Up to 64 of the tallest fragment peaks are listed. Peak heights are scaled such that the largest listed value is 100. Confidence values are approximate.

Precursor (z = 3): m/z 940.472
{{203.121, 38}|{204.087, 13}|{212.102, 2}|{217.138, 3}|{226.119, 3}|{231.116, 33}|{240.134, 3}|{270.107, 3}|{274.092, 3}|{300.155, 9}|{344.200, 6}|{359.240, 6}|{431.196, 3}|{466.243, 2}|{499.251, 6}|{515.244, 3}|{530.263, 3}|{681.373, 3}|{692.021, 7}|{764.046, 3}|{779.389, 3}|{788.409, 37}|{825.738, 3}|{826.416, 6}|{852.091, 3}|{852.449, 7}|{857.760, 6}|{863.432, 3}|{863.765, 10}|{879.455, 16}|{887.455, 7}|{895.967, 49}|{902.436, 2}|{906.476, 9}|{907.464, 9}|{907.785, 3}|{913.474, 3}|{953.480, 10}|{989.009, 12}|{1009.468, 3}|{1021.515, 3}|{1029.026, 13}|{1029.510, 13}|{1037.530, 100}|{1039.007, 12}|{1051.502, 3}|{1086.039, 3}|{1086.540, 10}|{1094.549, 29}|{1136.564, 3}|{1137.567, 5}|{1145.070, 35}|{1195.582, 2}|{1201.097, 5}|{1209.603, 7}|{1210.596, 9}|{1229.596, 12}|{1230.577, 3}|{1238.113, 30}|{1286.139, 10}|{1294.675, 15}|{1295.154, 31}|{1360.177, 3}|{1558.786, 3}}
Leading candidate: VMLGETNPADSKPGTIRGDFC[+57.0215]IQVGR at M+1, probability 90%
Modifications: carbamidomethylation on C21; Formula: C119H196N36O39S2; Theoretical neutral mass: 2817.3902 Da; Order not fixed by the main ion series: P13-R17, G18-D19, F20-R26
Annotation:
{{203.121, 38} "a2"|{204.087, 13} "?"|{212.102, 2} "internal NP"|{217.138, 3} "?"|{226.119, 3} "?"|{231.116, 33} "b2"|{240.134, 3} "?"|{270.107, 3} "?"|{274.092, 3} "?"|{300.155, 9} "internal LGE"|{344.200, 6} "b3"|{359.240, 6} "?"|{431.196, 3} "internal MLGE"|{466.243, 2} "?"|{499.251, 6} "internal PADSK"|{515.244, 3} "?"|{530.263, 3} "b5"|{681.373, 3} "?"|{692.021, 7} "?"|{764.046, 3} "?"|{779.389, 3} "y14-H2O^2"|{788.409, 37} "y14^2"|{825.738, 3} "y23^3"|{826.416, 6} "?"|{852.091, 3} "?"|{852.449, 7} "y15^2"|{857.760, 6} "?"|{863.432, 3} "y24^3"|{863.765, 10} "y24^3 iso1"|{879.455, 16} "y7"|{887.455, 7} "y16-NH3^2"|{895.967, 49} "y16^2"|{902.436, 2} "?"|{906.476, 9} "?"|{907.464, 9} "?"|{907.785, 3} "?"|{913.474, 3} "?"|{953.480, 10} "y17^2"|{989.009, 12} "y18^2"|{1009.468, 3} "?"|{1021.515, 3} "?"|{1029.026, 13} "y19-NH3^2"|{1029.510, 13} "?"|{1037.530, 100} "y19^2"|{1039.007, 12} "?"|{1051.502, 3} "y9"|{1086.039, 3} "y20-NH3^2"|{1086.540, 10} "y20-NH3^2 iso1"|{1094.549, 29} "y20^2"|{1136.564, 3} "y21-NH3^2"|{1137.567, 5} "?"|{1145.070, 35} "y21^2"|{1195.582, 2} "?"|{1201.097, 5} "y22-NH3^2"|{1209.603, 7} "y22^2"|{1210.596, 9} "?"|{1229.596, 12} "y23-NH3^2"|{1230.577, 3} "?"|{1238.113, 30} "y23^2"|{1286.139, 10} "y24-NH3^2"|{1294.675, 15} "?"|{1295.154, 31} "?"|{1360.177, 3} "y25^2"|{1558.786, 3} "y14-NH3"}

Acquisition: Sample organism: Homo sapiens. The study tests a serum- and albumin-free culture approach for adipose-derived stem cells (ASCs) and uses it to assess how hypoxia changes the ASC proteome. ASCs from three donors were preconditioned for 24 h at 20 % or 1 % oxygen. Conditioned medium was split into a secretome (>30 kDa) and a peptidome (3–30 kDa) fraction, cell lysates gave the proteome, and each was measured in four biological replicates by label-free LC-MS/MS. Experimental condition: strain: primary adipose-derived stem cells; medium: StemPro E8 serum- and albumin-free medium; time: 24 h preconditioning; method: nanoUPLC C18 reversed phase, Q Exactive Plus, positive mode, label-free. Proteolysis was carried out with trypsin. The method of fragmentation was HCD.